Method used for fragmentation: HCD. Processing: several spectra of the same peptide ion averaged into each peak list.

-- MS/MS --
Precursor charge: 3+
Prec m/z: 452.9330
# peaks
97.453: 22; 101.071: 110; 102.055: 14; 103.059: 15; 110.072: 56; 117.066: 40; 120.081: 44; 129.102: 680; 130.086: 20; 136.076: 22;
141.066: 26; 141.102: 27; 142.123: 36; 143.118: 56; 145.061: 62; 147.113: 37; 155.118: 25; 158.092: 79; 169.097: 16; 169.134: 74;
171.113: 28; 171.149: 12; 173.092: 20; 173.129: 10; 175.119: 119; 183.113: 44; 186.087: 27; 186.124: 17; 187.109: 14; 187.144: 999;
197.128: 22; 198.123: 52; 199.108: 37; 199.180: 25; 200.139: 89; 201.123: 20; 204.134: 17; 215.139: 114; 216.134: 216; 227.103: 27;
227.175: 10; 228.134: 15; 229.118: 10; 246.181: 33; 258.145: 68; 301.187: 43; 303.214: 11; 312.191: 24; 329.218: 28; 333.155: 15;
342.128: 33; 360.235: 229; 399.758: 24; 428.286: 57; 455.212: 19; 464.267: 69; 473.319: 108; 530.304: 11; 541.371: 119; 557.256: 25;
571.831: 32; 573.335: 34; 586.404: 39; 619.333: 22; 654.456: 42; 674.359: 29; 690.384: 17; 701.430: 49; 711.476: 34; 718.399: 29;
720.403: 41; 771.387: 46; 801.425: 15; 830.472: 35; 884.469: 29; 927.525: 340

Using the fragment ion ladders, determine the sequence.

A neutral mass of 1355.777 Da follows from the precursor at m/z 452.9330 with charge 3+.

Take water plus a proton (19.018) as the start and read the y series from the C-terminus:
y1 175.119: +156.101 = R
y2 303.214: +128.095 = K
y3 360.235: +57.021 = G
y4 473.319: +113.084 = L/I
y5 586.404: +113.085 = L/I
y6 701.430: +115.026 = D
y7 830.472: +129.042 = E
y8 927.525: +97.053 = P
From the final y ion to the full peptide (MH+): 429.26 = an open gap

For the b series, read from the N-terminus and start from a proton (1.007):
b2 215.139: +214.132 = maybe L/I + T; order not shown
b? 771.387: +556.248 = an open gap
b? 884.469: +113.082 = L/I

The complement of y 927.525 lies 215.13 from b 215.139: maybe K + S; order not shown

Result: [214.132][215.13]PEDLLGKR, incomplete where a mass is shown. L stands for leucine or isoleucine, which have the same mass.

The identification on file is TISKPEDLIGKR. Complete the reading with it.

214.132: TI, 214.132 by calculation
215.13: SK, 215.127 by calculation
The peptide's calculated mass is 1355.777 Da.

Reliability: 0.99
Peak labels:
  187.144 a2
  927.525 y8
  360.235 y3
  216.134 internal SK
  175.119 y1
  215.139 b2
  473.319 y4
  158.092 y1-NH3
  464.267 y8++
  143.118 internal IG-CO
  198.123 internal SK-H2O
  701.430 y6
  771.387 b7
  183.113 internal IS-H2O
  586.404 y5
  199.108 internal PE-CO
  830.472 y7
  342.128 internal PED
  571.831 y10++
  884.469 b8
  329.218 internal ISK
  171.113 internal IG
  227.103 internal PE
  199.180 internal LI-CO
  197.128 b2-H2O
  201.123 internal IS
  455.212 internal PEDL
  186.124 internal GK
  102.055 Imm-E
  303.214 y2
  227.175 internal LI
  229.118 internal DL
  173.129 internal IS-CO